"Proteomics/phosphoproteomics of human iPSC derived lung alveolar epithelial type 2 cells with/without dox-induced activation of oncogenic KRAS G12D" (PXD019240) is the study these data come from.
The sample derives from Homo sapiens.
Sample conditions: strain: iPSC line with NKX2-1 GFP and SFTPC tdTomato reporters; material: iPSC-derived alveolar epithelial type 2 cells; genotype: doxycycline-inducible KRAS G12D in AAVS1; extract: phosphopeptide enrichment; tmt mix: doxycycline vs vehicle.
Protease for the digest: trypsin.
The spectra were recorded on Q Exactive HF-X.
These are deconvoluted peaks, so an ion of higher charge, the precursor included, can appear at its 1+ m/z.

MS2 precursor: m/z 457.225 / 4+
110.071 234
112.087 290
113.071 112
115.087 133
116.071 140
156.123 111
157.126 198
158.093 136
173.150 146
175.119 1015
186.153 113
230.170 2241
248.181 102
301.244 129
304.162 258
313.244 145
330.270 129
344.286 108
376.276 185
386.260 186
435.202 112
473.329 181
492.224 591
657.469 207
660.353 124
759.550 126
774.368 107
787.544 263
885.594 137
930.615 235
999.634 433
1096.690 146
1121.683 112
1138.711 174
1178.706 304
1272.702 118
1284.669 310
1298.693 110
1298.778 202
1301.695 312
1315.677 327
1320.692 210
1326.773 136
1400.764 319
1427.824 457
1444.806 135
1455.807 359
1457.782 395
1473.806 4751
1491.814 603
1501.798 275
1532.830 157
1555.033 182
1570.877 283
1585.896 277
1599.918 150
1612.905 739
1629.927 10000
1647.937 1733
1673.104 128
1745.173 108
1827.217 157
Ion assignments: {"230.17": "whole tag", "175.12": "y1", "492.22": "y4", "112.09": "imm. R-NH3", "787.54": "b3", "304.16": "y2", "158.09": "y1-NH3", "301.24": "a1", "759.55": "a3", "435.20": "y3", "774.37": "y7-H3PO4"}
Plausible peptides:
#1 (+229.16)-VTK(+229.16)S(+79.97)GS(+79.97)RGMER, probability 0.85
Backbone bonds with an ion: 5 of 10
Source protein: Scaffold attachment factor B2 (SAFB2, Q14151)
Residues: 560-570
Precursor neutral mass: 1824.871 Da
Order not shown by the fragments: V1-K3, S4-R7